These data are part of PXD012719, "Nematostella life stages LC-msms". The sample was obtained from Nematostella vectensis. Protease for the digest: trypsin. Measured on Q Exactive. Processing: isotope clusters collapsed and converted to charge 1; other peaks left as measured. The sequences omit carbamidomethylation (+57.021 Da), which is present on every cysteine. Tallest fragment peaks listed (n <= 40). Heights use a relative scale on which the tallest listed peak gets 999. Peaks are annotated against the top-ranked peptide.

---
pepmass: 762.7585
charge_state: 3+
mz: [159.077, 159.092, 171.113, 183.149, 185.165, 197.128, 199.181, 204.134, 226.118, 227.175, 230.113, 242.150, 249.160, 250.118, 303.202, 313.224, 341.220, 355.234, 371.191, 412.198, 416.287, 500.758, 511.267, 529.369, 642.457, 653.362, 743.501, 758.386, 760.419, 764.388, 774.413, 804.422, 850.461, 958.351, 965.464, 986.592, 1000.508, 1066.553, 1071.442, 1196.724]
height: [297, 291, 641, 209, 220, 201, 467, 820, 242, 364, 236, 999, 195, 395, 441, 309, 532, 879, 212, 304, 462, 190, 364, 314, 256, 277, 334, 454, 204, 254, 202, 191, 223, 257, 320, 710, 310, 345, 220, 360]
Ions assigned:
* 242.150 = internal IQ
* 355.234 = b3
* 204.134 = y2
* 986.592 = y9
* 199.181 = a2
* 416.287 = y4
* 303.202 = y3
* 227.175 = b2
* 1196.724 = y11
* 743.501 = y7
* 529.369 = y5
* 313.224 = y6-NH3++
* 159.077 = internal TG
* 642.457 = y6
* 230.113 = internal QT
* 371.191 = internal QLE
* 760.419 = b6
Suggested sequence: IIQLEYTGDGPIDQTLLLVGK
Estimated probability: 99%
Lower-ranked matches: none in contention
PTMs: none | Precursor mass error: +0.8 ppm | Intensity explained: 53% | Backbone bonds with an ion: 11 of 20 | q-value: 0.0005 | From protein: Cytosol aminopeptidase domain-containing protein (NEMVEDRAFT_v1g189660, A7SGM8) | Taxon: Nematostella vectensis | Observed mass: 2285.254 Da | Order not fixed by the main ion series: L4-Y6, T7-G10, P11-I12, D13-Q14, G20-K21